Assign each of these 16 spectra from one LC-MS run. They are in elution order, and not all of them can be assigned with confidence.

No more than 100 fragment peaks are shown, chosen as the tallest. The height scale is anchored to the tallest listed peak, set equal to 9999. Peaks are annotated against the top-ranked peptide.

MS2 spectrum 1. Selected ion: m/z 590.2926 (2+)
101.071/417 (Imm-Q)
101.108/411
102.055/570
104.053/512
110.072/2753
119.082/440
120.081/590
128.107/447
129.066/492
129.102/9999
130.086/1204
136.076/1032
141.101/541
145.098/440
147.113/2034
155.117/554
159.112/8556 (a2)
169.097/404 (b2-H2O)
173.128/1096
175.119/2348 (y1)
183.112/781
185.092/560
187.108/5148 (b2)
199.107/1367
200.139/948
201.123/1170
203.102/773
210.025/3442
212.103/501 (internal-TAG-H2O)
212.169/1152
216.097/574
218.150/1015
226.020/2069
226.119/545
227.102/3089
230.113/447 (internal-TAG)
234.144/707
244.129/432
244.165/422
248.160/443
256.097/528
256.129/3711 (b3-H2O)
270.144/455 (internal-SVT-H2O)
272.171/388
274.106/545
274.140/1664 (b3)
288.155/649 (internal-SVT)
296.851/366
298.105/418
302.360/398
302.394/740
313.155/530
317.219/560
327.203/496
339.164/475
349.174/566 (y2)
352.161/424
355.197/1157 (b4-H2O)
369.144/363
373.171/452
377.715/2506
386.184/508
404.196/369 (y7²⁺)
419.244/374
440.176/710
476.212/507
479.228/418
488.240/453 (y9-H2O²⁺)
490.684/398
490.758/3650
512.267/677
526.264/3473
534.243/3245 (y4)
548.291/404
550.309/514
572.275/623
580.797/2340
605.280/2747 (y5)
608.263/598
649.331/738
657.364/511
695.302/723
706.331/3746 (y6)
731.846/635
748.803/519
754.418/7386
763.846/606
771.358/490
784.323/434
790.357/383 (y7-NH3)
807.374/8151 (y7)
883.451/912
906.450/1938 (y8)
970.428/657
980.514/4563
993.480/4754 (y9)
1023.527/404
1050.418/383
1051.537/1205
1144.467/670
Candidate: SVSVTTAGQC[+71.0371]R, 90%

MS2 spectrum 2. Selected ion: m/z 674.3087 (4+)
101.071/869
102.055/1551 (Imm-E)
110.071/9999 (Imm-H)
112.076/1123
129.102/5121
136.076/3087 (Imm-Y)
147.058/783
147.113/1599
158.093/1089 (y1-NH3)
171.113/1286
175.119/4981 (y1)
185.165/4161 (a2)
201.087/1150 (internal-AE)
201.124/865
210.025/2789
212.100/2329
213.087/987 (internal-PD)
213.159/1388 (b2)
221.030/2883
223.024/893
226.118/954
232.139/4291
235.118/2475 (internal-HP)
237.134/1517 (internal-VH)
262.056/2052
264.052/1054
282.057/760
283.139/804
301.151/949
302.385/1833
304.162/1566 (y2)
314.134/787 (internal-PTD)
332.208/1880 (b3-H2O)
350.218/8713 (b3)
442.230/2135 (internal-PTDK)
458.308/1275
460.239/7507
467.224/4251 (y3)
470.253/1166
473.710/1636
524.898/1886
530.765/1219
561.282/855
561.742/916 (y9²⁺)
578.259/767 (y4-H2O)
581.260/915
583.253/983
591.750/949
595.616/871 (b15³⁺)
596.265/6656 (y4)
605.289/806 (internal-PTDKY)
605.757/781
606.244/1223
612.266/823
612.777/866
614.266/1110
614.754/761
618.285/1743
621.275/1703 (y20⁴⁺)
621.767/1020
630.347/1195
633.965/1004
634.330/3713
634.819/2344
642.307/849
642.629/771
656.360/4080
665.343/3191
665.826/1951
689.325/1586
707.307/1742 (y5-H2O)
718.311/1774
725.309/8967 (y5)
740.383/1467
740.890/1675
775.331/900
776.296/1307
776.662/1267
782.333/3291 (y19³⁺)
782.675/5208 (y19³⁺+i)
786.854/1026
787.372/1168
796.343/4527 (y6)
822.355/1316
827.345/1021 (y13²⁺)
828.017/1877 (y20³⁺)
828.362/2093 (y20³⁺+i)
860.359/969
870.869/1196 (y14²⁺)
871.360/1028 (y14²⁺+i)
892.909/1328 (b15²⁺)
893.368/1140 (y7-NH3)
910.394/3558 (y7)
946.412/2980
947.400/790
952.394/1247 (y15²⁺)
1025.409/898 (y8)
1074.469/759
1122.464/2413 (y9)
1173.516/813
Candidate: LVHPTDKYSNKD[+14.0157]C[+57.0215]PDNAEEYER, 45%; alternatively LVHPTDKYSNK[+14.0157]DC[+57.0215]PDNAEEYER, 40%

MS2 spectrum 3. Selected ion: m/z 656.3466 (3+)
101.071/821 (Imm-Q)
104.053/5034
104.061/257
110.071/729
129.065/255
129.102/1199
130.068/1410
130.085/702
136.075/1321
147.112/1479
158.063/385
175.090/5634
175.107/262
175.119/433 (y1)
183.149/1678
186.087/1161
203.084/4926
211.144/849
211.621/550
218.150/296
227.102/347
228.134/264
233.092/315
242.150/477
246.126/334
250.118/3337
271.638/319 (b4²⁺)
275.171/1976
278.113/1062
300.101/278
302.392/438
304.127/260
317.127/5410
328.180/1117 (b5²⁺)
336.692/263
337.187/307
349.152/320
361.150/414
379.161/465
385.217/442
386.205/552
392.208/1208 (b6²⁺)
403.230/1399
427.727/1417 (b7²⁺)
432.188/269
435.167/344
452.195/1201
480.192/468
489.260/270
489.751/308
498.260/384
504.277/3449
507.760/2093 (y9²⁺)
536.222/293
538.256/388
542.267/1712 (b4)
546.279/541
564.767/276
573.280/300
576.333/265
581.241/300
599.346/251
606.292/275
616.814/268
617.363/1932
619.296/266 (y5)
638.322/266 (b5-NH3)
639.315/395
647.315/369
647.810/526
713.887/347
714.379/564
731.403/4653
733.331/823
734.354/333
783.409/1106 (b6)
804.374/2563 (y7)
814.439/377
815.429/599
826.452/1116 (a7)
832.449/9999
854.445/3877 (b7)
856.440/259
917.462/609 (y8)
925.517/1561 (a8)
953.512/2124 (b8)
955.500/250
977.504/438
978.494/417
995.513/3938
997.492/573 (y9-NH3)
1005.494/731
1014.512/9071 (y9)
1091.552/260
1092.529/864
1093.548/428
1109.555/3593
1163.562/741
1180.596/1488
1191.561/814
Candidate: RQEQIQAVPIANC[+71.0371]QAAR, 70%

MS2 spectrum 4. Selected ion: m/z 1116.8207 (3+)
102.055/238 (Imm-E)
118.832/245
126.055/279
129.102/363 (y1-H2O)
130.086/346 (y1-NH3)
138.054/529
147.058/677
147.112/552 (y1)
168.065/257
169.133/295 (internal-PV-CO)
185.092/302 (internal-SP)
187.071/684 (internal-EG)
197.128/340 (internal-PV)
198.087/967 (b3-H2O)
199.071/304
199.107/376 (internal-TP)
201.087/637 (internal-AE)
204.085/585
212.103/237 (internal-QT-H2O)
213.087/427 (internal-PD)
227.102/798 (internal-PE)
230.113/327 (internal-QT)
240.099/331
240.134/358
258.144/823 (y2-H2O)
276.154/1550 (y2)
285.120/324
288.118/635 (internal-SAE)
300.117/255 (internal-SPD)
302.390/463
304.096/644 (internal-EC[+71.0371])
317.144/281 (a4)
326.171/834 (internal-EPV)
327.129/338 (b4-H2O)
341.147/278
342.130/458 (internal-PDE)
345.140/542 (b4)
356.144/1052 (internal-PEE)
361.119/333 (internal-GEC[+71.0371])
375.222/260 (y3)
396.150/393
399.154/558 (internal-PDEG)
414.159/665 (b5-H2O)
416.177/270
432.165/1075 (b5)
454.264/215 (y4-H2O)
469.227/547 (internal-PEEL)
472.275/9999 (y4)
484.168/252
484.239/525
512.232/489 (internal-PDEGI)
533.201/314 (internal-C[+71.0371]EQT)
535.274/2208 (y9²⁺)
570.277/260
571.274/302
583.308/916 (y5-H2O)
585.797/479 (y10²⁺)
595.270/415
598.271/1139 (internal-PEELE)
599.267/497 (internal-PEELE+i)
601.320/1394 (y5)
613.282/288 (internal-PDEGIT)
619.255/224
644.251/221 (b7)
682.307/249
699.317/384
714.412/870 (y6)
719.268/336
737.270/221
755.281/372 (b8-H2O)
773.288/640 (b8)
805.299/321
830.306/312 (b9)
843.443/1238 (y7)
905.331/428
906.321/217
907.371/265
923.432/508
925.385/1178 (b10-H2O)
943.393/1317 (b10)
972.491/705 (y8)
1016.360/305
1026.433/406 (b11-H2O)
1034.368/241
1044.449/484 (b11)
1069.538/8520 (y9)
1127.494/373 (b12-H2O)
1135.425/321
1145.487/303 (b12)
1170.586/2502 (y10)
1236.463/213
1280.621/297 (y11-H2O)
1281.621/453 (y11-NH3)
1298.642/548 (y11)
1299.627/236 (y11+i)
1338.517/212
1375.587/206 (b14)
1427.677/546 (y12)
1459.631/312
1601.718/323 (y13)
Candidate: GSAESPDEGITTTEGEGEC[+71.0371]EQTPEELEPVEK, 70%

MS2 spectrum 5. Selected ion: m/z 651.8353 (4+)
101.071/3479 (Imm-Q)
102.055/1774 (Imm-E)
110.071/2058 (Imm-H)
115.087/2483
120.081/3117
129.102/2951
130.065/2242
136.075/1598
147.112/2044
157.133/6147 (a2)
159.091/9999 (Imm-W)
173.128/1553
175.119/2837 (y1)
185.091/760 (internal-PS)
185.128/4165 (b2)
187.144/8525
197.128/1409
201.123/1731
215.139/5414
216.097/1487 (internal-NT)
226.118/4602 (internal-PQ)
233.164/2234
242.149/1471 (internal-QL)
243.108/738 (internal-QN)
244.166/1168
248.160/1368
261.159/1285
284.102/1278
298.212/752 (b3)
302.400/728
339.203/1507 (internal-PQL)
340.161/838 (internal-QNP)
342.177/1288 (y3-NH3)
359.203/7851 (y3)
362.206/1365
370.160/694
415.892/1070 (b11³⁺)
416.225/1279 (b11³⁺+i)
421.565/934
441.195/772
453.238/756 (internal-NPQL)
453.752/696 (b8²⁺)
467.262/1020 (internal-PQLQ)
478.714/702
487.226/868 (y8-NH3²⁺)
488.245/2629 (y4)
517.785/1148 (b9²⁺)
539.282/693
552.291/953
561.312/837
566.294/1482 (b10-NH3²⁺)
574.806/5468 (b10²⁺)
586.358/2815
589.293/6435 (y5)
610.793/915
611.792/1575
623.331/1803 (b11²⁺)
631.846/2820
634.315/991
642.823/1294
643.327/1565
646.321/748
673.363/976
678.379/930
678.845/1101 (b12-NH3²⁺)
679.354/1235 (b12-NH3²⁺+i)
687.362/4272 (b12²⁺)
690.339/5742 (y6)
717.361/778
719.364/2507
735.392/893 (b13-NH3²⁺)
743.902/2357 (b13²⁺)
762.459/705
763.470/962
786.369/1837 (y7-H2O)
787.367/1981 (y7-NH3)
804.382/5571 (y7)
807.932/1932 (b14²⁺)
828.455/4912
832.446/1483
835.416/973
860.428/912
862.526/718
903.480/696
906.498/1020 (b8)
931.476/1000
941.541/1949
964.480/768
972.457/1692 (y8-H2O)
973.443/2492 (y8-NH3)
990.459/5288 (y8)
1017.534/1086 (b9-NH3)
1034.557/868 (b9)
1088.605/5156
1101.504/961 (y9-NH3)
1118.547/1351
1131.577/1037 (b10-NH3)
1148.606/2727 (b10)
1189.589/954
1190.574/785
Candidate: AILKN[+0.9840]HLDQNPQLQWNTTEPSR, 85%; alternatively AILKNHLDQ[+0.9840]NPQLQWNTTEPSR, 5%

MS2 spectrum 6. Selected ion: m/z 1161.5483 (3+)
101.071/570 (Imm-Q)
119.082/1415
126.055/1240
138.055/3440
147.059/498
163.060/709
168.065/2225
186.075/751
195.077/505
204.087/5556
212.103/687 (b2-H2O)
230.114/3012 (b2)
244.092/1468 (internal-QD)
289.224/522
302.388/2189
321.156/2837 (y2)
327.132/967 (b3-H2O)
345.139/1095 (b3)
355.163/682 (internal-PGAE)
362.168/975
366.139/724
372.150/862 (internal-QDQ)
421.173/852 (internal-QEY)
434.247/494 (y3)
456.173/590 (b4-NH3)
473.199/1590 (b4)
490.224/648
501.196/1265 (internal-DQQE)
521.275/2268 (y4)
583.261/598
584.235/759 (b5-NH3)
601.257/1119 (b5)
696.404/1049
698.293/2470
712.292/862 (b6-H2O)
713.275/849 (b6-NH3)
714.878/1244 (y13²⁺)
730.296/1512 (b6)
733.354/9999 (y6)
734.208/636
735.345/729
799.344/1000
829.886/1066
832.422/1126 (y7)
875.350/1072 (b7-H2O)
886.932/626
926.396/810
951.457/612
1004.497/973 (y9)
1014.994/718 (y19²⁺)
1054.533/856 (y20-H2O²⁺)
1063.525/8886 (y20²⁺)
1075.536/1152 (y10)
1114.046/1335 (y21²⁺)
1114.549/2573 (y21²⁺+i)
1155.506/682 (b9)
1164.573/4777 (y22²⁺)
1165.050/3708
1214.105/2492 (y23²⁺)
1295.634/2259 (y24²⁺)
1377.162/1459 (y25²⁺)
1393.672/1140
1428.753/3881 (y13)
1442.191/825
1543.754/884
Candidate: TQDQQEYYVTTPGAEVEDPQKATAVPDSLC[+71.0371]K, 75%

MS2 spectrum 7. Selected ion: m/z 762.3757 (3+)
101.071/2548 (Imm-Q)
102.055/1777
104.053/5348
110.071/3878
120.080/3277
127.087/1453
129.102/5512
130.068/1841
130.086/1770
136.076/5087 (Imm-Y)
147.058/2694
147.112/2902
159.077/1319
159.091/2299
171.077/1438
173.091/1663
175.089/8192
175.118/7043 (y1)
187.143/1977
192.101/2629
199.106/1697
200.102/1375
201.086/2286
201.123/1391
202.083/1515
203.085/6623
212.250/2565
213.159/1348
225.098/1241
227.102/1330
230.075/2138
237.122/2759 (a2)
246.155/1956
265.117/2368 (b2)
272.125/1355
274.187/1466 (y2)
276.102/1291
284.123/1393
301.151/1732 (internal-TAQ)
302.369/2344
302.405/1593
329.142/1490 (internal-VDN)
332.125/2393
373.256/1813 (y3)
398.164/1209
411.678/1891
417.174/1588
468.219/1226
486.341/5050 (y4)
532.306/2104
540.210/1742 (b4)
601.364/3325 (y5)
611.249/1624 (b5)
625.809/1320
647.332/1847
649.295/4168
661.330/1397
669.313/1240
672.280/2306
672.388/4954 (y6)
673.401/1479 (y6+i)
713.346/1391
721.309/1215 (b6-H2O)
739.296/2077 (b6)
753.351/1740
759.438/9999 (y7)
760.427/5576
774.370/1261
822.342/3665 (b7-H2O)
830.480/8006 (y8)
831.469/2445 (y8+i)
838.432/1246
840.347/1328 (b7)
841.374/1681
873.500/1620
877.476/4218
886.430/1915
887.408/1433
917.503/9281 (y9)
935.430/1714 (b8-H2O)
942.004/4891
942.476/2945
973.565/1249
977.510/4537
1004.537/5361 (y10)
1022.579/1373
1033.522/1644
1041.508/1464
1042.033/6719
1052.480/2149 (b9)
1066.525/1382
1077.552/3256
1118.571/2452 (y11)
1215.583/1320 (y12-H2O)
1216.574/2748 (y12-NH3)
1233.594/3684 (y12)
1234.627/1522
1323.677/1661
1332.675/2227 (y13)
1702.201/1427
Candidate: YTC[+71.0371]TAQTIVDNSSASADLVVR, 70%

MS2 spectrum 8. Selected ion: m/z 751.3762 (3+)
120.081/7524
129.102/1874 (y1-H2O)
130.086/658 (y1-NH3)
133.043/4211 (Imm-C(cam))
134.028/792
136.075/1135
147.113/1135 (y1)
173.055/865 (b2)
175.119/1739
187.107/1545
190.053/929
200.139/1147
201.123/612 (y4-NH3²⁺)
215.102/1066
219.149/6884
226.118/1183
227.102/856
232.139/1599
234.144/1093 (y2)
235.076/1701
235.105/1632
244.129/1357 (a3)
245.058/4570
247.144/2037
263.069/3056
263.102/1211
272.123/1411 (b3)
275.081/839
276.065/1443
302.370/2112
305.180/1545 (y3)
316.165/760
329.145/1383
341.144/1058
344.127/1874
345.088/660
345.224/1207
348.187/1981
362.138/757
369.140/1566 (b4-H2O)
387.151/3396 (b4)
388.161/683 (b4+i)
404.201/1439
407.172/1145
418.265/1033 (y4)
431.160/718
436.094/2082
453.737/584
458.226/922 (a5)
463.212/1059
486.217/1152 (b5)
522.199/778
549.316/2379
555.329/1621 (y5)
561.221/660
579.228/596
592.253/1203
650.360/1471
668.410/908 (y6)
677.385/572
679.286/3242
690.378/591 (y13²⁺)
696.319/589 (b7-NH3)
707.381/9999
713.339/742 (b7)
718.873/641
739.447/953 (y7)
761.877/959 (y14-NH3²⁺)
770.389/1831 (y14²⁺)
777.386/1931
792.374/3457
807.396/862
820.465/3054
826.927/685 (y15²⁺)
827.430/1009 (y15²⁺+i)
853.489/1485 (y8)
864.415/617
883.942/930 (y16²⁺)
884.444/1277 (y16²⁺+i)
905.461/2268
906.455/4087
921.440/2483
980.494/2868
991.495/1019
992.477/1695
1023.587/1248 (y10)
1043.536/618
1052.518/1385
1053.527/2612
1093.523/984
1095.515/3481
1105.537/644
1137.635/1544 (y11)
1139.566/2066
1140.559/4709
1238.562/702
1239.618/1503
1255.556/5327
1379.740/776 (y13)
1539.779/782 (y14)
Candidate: N[+0.9840]GVDVNIC[+57.0215]NQNGLNALHLASK, 98%

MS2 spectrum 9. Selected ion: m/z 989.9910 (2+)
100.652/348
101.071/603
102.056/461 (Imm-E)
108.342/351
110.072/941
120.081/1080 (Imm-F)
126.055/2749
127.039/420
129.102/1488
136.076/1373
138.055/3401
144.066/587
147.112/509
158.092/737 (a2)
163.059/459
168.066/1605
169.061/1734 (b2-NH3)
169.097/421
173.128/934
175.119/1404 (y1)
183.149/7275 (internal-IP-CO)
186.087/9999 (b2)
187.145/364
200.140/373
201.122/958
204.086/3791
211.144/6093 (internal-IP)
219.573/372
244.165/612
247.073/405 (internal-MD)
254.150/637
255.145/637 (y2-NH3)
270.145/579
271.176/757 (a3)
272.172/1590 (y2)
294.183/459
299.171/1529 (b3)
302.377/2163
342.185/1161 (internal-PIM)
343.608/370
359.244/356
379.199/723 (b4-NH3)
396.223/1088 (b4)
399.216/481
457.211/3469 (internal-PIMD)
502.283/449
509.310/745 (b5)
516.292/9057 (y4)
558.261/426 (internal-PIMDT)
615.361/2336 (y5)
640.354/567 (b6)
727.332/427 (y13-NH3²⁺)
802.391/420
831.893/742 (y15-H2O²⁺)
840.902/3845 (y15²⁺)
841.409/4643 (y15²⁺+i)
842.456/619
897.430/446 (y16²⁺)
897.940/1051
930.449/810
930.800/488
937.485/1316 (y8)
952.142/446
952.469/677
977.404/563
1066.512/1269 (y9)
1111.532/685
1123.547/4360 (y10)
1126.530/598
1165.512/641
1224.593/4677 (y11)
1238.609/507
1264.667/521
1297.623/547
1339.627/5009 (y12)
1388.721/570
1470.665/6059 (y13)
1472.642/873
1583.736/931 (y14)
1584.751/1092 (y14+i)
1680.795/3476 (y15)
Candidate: ANIPIMDTGENPE[-18.0106]VPFPR, 85%

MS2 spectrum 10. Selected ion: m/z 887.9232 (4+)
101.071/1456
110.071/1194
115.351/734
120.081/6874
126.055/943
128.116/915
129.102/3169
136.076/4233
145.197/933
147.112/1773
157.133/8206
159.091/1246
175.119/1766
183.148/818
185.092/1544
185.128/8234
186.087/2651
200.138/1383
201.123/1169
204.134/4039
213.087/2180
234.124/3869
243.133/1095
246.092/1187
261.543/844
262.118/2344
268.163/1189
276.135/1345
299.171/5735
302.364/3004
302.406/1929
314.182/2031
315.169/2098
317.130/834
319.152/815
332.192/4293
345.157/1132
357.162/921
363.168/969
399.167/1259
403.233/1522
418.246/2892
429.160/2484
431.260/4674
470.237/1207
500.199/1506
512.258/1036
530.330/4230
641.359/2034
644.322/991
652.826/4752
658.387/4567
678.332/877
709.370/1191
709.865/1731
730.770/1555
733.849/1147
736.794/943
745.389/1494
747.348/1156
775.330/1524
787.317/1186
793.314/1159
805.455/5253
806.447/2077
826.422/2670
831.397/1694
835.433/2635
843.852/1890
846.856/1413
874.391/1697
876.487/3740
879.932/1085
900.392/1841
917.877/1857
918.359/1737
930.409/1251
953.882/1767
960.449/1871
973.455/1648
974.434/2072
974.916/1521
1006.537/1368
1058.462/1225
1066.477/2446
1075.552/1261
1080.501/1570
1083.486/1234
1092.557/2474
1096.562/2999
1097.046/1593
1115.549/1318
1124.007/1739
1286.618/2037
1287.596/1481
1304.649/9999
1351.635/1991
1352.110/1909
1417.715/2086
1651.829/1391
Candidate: not identified

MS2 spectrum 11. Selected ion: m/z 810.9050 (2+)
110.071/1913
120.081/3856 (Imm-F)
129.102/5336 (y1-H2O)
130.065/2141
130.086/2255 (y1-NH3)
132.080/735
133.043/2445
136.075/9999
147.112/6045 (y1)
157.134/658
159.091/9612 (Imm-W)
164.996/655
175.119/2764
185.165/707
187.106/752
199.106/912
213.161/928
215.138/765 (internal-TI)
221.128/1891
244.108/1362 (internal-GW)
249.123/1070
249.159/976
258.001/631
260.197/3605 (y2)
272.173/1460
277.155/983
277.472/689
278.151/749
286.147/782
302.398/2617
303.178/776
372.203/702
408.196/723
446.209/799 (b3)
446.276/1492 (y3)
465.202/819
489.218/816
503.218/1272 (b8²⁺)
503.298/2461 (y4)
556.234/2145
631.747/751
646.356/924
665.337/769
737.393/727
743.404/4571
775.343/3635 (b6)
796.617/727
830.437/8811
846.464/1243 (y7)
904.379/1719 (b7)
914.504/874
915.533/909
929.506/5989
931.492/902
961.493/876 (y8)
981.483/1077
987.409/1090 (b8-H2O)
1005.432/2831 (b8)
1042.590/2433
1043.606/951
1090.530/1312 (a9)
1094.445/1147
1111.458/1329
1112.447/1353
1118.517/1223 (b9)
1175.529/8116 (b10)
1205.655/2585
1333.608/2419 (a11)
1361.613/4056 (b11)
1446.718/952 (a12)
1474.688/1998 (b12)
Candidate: [+27.9949]-FNRDVDETIGWIK, 35%

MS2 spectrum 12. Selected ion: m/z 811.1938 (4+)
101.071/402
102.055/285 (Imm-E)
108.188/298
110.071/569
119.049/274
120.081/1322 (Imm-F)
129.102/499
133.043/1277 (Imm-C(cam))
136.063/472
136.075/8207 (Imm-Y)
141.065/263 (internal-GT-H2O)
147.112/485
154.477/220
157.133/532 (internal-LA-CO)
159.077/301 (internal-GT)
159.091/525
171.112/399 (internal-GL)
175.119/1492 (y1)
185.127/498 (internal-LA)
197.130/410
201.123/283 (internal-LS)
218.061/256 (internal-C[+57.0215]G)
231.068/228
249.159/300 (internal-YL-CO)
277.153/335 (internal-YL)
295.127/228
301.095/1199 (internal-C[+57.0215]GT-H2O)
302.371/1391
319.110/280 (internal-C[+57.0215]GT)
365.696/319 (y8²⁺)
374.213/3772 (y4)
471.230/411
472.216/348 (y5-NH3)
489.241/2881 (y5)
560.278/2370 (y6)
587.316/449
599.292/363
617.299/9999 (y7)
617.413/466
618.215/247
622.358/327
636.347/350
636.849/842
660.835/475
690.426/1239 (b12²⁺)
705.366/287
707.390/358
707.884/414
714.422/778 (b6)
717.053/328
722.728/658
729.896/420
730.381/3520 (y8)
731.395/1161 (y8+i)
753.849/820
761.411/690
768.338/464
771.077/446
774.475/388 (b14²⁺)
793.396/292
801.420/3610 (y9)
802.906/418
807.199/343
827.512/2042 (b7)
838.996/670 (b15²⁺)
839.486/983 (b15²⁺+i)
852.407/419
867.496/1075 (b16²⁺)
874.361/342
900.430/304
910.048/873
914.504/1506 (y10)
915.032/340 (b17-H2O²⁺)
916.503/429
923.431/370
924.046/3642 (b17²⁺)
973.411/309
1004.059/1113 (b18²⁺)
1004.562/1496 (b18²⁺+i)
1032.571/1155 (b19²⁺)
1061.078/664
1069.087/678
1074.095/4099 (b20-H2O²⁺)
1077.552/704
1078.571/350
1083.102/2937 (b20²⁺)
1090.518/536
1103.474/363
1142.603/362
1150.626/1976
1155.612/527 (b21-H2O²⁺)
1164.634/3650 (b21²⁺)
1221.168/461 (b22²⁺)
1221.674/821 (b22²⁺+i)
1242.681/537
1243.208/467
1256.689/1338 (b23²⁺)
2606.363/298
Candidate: RPLSFLLPTVVRPAEGLC[+57.0215]GTYLALGAN[+0.9840]GAAR, 98%

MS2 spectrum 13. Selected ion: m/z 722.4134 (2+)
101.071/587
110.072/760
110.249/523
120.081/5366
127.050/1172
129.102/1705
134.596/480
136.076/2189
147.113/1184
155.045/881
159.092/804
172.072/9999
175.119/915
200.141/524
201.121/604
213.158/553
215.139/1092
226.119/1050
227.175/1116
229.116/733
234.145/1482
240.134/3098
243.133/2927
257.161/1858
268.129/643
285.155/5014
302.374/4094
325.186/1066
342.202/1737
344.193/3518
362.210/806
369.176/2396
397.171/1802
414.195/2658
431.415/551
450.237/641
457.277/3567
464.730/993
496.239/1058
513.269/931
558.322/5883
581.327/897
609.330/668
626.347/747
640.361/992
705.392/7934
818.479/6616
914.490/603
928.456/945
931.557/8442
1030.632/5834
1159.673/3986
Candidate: not identified

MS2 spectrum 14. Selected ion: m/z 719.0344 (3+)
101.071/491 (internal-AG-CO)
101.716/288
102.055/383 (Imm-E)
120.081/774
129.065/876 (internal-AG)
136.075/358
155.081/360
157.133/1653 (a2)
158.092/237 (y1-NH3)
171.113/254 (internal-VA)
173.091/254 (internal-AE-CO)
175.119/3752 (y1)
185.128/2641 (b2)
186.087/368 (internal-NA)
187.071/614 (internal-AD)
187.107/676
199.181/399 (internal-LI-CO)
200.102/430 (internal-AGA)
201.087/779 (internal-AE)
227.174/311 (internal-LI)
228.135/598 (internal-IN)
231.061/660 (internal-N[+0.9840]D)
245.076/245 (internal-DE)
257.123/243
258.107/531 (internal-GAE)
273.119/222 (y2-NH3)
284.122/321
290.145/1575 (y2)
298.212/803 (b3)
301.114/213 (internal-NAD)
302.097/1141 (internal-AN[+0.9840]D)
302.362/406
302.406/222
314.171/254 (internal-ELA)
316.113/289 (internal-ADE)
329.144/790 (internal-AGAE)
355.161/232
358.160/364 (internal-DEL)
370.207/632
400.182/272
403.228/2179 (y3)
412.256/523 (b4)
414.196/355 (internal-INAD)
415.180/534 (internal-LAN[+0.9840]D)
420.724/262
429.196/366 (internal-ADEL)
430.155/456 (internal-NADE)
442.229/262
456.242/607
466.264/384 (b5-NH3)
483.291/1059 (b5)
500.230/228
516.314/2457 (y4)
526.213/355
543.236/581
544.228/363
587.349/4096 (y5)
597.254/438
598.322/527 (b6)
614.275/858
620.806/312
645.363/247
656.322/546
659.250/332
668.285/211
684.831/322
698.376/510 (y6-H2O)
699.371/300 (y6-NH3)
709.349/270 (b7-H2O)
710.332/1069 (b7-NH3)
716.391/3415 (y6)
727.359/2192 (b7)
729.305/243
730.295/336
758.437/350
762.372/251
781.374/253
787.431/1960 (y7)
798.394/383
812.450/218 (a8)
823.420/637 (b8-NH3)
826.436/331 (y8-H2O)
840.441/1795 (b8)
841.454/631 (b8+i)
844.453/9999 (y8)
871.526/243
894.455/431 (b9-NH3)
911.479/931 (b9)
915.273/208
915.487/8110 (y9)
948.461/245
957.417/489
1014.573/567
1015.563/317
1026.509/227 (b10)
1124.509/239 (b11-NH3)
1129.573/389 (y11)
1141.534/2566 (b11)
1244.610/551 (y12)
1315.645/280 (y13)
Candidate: ALINADELAN[+0.9840]DVAGAEALLDR, 40%

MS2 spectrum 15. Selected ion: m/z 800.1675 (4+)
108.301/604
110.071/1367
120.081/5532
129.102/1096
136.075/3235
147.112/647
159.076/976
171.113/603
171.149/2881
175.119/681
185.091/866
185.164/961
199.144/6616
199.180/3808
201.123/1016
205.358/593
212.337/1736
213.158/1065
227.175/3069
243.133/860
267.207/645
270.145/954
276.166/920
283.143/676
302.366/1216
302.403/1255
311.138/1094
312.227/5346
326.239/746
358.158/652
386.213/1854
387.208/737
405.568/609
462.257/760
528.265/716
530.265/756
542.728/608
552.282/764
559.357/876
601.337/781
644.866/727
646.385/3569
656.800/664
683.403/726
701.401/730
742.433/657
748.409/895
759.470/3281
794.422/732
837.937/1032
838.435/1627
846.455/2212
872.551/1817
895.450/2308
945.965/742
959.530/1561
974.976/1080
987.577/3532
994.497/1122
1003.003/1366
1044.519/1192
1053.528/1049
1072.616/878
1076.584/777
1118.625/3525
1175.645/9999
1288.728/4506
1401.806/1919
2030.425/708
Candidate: not identified

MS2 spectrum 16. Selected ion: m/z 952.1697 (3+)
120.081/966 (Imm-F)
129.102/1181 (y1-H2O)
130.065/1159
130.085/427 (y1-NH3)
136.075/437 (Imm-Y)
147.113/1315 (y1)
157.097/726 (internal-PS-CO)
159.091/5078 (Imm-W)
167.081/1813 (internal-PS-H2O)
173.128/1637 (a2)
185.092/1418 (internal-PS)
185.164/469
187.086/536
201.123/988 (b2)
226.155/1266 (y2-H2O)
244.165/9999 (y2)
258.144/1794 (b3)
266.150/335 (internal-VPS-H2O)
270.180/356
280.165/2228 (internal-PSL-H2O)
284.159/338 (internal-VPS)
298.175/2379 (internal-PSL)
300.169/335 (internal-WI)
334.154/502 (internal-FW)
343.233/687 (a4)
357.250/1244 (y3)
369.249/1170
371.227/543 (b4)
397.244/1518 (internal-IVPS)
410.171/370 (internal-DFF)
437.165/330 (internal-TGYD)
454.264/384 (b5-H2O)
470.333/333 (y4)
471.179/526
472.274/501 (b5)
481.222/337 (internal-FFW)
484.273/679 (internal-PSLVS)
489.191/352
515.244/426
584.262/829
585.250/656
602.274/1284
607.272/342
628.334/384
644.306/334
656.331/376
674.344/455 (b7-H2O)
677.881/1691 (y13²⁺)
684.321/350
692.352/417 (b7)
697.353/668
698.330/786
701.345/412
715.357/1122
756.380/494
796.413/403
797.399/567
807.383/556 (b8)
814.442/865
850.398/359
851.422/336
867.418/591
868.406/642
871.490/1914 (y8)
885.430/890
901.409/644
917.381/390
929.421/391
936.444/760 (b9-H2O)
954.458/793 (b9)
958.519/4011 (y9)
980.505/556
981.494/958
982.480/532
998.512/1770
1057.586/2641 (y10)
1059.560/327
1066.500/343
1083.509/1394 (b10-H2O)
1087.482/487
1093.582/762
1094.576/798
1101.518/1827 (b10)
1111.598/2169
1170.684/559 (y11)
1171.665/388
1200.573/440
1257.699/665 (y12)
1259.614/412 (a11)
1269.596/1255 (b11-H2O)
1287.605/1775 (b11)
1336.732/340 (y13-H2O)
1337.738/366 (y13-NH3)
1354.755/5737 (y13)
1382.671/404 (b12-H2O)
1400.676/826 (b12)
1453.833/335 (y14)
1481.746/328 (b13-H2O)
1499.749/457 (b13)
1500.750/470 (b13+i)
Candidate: SLGLTGYDFFWIVPSLVSGNTELIPK selected as M+1, 85%

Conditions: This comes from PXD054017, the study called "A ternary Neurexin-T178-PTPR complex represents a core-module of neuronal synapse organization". Species listed for the study: Mus musculus and Rattus norvegicus. Experimental condition: material: brain membrane fraction; treatment: none (input membranes); method: Q Exactive HF-X, HCD top25. Proteins were subjected to digestion with trypsin. Ion dissociation was performed by HCD.